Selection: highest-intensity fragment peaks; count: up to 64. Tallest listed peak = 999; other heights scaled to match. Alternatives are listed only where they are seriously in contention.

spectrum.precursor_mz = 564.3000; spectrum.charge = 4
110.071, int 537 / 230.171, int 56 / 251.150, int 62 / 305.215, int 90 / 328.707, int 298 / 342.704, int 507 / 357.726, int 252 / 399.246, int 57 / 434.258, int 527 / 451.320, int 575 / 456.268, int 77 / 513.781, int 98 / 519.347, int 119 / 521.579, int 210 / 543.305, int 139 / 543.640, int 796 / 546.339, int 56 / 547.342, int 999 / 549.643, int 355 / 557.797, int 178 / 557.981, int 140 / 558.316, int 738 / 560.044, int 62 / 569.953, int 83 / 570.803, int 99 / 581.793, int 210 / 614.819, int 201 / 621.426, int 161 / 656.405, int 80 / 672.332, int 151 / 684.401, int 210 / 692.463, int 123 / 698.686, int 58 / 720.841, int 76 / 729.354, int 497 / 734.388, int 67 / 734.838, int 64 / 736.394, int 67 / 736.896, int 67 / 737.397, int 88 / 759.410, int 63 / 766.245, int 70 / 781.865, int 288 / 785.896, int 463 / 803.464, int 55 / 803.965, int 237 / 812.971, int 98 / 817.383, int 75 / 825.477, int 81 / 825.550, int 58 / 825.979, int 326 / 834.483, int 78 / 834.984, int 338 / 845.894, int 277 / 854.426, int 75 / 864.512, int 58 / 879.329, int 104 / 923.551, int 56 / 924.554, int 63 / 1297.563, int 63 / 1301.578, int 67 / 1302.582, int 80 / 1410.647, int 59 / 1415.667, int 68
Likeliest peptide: (+304.21)-ELHLNDNPMGDAGLK(+304.21) with a sodium ion in place of a proton (+21.982 Da); the site is not settled (90%)
From protein: Ribonuclease inhibitor (Rnh1, Q91VI7); Protein's organism: Mus musculus; Measured neutral mass: 2253.171 Da
Matched peaks: 451.32 [y1], 621.43 [y3], 692.46 [y4], 557.80 [y8(2+)], 614.82 [y9(2+)], 672.33 [y10(2+)], 729.35 [y11(2+)], 785.90 [y12(2+)], 854.43 [y13(2+)], 569.95 [y13(3+)], 434.26 [b1], 547.34 [b2], 684.40 [b3], 342.70 [b3(2+)], 399.25 [b4(2+)], 456.27 [b5(2+)], 513.78 [b6(2+)], 570.80 [b7(2+)], 781.87 [b11(2+)], 817.38 [b12(2+)], 845.89 [b13(2+)], 720.84 [y11-17(2+)], 519.35 [a2], 656.41 [a3], 560.04 [prec-17(4+)], 251.15 [internal-LH], 110.07 [Imm-H], 305.22 [intact tag]

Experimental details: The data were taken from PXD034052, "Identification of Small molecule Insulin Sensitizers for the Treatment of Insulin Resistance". The sample comes from Mus musculus. The sample: multiplex: pooled TMTpro-16plex channels of mixed experimental conditions. For digestion, trypsin was used. Run on Orbitrap Eclipse, fragmented with HCD.